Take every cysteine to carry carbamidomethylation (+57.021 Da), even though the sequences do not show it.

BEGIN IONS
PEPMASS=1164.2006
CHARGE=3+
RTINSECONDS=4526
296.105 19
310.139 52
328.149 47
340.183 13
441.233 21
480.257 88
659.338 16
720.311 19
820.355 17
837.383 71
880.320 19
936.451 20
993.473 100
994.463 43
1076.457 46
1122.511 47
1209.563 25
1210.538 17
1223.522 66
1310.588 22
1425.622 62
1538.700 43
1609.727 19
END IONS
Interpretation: CYGPLECPVFPTELAFALDTSEGVNQDTFGR (prob. 90%)
Modifications: only the fixed ones
Molecular formula: C154H228N38O51S2
Monoisotopic mass: 3489.5857 Da
Precursor mass error: -1.6 ppm
Intensity explained: 93%
Cleavages seen: 14 of 30
Order not fixed by the main ion series: C1-E6, P8-V9, P11-F16, N25-D27, T28-R31
Ion assignments: 480.257 (y4) | 837.383 (y7 +NQD) | 936.451 (y8 +V) | 993.473 (y9 +G) | 1122.511 (y10 +E) | 1209.563 (y11 +S) | 1310.588 (y12 +T) | 1425.622 (y13 +D) | 1538.700 (y14 +L) | 1609.727 (y15 +A) | 720.311 (b6) | 880.320 (b7 +C) | 1076.457 (b9 +PV) | 1223.522 (b10 +F) | 820.355 (y7-NH3) | 296.105 (a2) | 310.139 (internal-PTE-H2O) | 328.149 (internal-PTE) | 340.183 (internal-PLE) | 441.233 (internal-PTEL) | 659.338 (internal-PTELAF)

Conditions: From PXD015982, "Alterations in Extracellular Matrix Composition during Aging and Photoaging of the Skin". The biological source of the sample is Homo sapiens. The study examines how intrinsic aging and photoaging change the proteomic composition of the human dermal extracellular matrix. Skin from six donors in two groups (likely young and aged) was sampled at the hip, the inner arm (sun-protected) and the forearm (sun-exposed). Each sample was split into sequential cellular, soluble ECM and insoluble ECM fractions, which were analysed separately. Conditions of this sample: material: skin, forearm (sun-exposed). The protease here was trypsin. Mass spectrometer used: LTQ Orbitrap Velos.